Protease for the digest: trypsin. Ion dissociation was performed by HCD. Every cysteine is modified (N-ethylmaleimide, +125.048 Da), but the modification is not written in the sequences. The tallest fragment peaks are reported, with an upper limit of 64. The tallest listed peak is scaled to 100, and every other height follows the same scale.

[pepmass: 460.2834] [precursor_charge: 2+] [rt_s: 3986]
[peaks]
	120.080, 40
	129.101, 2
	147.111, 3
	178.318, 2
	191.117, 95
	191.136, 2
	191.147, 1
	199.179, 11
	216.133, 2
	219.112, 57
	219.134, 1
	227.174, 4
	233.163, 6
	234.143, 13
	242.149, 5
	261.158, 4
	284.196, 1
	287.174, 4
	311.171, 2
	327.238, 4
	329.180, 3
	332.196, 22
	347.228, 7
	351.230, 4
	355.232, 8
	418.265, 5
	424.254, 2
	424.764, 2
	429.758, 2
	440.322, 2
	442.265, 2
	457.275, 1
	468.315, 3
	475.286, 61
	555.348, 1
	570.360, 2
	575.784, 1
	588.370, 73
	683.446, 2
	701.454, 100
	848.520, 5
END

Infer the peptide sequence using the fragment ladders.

The precursor appears at m/z 460.2834 with charge 2+; its neutral mass is 918.552 Da.

Starting from water plus a proton (19.018), the y series reads from the C-terminus:
y1 147.111: +128.093 = K
y2 234.143: +87.032 = S
y3 347.228: +113.085 = L/I
y4 418.265: +71.037 = A
y5 475.286: +57.021 = G
y6 588.370: +113.084 = L/I
y7 701.454: +113.084 = L/I
y8 848.520: +147.066 = F
From the final y ion to the full peptide (MH+): 71.04 = A

The b ions, taken from the N-terminus, build up from a proton (1.007):
b2 219.112: +218.105 = possibly A + F
b3 332.196: +113.084 = L/I

Matched to AFLIGALSK, 918.554 Da calc. Telling L from I takes more than these masses.

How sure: 0.99
Peak assignments:
y1 147.111
y2 234.143
y3 347.228
y4 418.265
y5 475.286
y6 588.370
y7 701.454
y7++ 351.230
y8 848.520
y8++ 424.764
b2 219.112
b3 332.196
y1-H2O 129.101
y2-H2O 216.133
y5-H2O 457.275
y6-H2O 570.360
y7-H2O 683.446
a2 191.117
internal LI-CO 199.179
internal LI 227.174
internal FL-CO 233.163
internal IGA 242.149
internal FL 261.158
internal LIG 284.196
internal GALS 329.180
internal LIGA 355.232
imm(F) 120.080